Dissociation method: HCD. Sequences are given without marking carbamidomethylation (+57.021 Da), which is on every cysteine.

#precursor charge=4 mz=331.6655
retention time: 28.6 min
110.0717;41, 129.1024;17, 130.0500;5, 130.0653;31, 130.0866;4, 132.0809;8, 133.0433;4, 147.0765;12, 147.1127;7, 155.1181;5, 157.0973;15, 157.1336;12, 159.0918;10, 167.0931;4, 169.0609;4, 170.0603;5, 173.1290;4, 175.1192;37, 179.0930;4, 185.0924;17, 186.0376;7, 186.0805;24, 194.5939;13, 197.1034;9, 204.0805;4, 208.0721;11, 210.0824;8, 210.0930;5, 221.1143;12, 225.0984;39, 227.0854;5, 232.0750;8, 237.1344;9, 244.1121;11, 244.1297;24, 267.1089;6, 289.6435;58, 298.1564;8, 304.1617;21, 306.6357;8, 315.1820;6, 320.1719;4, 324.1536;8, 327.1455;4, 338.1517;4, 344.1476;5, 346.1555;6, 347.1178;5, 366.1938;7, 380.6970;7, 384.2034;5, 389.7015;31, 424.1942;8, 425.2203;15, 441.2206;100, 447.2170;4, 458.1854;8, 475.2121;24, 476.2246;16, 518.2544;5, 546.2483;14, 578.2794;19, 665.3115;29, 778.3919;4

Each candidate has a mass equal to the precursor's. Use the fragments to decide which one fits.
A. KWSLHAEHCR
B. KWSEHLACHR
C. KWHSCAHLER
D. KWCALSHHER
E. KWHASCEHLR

Best fit: D

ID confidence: 0.99
What each peak is:
441.22	y(3)
289.64	y(4)^2
110.07	imm. H
225.10	internal SH
175.12	y(1)
389.70	y(6)^2
665.31	y(5)
475.21	b(3)
304.16	y(2)
578.28	y(4)
425.22	y(7)^2
546.25	b(4)
221.11	y(3)^2
159.09	imm. W
197.10	internal SH-CO
324.15	y(5)-H2O^2
232.08	internal CA
424.19	y(3)-NH3
298.16	b(2)-NH3
458.19	b(3)-NH3
380.70	y(6)-H2O^2
315.18	b(2)
267.11	internal HE
347.12	internal WC
518.25	a(4)
133.04	imm. C(cam)
447.22	a(3)
778.39	y(6)
204.08	internal CA-CO